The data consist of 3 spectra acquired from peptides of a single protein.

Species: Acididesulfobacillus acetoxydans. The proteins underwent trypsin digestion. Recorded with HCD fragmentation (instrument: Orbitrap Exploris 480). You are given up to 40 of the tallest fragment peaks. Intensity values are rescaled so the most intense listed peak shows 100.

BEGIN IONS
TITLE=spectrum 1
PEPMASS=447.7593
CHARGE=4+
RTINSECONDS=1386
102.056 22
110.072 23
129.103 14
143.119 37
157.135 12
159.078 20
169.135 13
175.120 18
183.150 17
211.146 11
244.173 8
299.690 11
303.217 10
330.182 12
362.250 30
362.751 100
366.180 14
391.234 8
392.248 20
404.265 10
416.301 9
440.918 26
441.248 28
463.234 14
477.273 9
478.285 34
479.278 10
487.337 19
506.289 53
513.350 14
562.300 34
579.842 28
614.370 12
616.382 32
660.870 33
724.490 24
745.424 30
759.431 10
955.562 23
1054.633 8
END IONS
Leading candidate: TGIPVHEVPLEEALKR
Probability correct: 99%
Explained peaks:
- y1, 175.120
- y2, 303.217
- y3, 416.301
- y4, 487.337
- y4²⁺, 244.173
- y5, 616.382
- y6, 745.424
- y8, 955.562
- y8²⁺, 478.285
- y9, 1054.633
- y11²⁺, 660.870
- y11³⁺, 440.918
- y13³⁺, 506.289
- b2, 159.078
- y5-H2O²⁺, 299.690
- internal IP-CO, 183.150
- internal IP, 211.146
- internal VHE, 366.180
- internal PVHE, 463.234
- internal PVHEV, 562.300
- imm(E), 102.056
- imm(H), 110.072
- y11³⁺+i, 441.248

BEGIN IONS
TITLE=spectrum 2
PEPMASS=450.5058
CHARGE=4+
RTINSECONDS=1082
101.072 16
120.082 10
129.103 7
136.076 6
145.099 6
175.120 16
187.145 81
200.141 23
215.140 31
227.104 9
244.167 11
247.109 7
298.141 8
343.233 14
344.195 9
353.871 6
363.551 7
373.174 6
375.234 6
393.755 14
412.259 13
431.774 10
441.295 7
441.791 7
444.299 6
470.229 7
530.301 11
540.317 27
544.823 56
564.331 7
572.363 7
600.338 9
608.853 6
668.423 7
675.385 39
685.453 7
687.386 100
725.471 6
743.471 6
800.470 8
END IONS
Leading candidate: TAAEPLQPELPAHLRR
Probability correct: 99%
Explained peaks:
- y1, 175.120
- y6²⁺, 375.234
- y7²⁺, 431.774
- y9²⁺, 544.823
- y9³⁺, 363.551
- y10²⁺, 608.853
- b4, 373.174
- b5, 470.229
- y10-NH3²⁺, 600.338
- a2, 145.099
- internal AEP, 298.141
- imm(Q), 101.072

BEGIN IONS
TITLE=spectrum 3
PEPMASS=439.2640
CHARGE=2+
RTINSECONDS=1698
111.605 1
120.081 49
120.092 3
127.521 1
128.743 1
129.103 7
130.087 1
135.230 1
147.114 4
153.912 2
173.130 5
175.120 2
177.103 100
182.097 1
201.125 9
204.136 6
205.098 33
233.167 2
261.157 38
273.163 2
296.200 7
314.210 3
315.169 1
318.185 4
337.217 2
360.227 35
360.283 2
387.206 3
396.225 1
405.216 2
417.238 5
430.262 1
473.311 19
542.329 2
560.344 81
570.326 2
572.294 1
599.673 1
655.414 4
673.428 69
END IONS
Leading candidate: GFLSIVGGK
Probability correct: 99%
Explained peaks:
- y1, 147.114
- y2, 204.136
- y3, 261.157
- y4, 360.227
- y5, 473.311
- y6, 560.344
- y7, 673.428
- y7²⁺, 337.217
- b2, 205.098
- b3, 318.185
- b4, 405.216
- y1-H2O, 129.103
- y1-NH3, 130.087
- y6-H2O, 542.329
- y7-H2O, 655.414
- b4-H2O, 387.206
- a2, 177.103
- precursor-H2O²⁺, 430.262
- internal LS-CO, 173.130
- internal LS, 201.125
- internal LSI-H2O, 296.200
- internal LSI, 314.210
- imm(F), 120.081

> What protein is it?
glycerol-3-phosphate dehydrogenase (DEACI_1301, A0A8S0W2E3).

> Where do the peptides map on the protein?
TGIPVHEVPLEEALKR (111-126), GFLSIVGGK (353-361), TAAEPLQPELPAHLRR (388-403).

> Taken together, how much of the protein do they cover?
The peptides include 41 of the 549 residues of the protein (7%).